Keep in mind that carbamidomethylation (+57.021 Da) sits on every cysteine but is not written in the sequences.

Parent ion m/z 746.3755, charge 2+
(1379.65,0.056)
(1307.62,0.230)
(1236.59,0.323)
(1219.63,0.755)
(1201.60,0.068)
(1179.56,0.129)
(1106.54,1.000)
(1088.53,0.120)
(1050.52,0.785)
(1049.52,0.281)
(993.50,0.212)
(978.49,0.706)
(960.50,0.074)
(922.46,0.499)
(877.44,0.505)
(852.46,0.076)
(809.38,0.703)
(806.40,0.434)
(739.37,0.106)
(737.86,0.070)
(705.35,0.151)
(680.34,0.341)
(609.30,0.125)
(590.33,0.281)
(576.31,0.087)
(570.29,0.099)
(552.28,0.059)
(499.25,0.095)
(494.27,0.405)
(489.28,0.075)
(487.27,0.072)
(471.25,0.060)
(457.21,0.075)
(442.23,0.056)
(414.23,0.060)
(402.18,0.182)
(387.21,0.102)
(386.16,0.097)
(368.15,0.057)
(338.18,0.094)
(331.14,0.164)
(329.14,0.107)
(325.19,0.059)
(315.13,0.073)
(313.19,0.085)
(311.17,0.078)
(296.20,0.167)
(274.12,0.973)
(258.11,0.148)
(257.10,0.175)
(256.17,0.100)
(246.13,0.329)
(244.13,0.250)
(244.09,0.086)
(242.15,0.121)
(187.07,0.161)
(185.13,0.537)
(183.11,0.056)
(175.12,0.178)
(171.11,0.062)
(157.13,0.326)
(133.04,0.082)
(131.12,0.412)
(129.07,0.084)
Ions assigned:
y10: 1050.52
y7: 809.38
b2: 185.13
y8: 922.46
y4: 494.27
y6: 680.34
a2: 157.13
y12: 1236.59
y13: 1307.62
y9: 993.50
y1: 175.12
int(AGE): 258.11
y11: 1179.56
y5: 609.30
int(GAI): 242.15
int(AAGE): 329.14
b3: 256.17
b7: 570.29
b6: 499.25
y2: 338.18
int(GEG): 244.09
b4: 313.19
int(AGEG): 315.13
prec-17^2+: 737.86
a6: 471.25
a5: 414.23
b7-18: 552.28
b5: 442.23
Proposed peptide: LAAGEGAIEADGVYR, probability 0.99
Formula: C64H102N18O23
Cleavages seen: 12 of 14
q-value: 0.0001
Stretches of unproven order: L1-A2, G12-V13

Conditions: This one is from Methylocystis hydrogenophila. For digestion, trypsin was used. Which instrument? Q Exactive.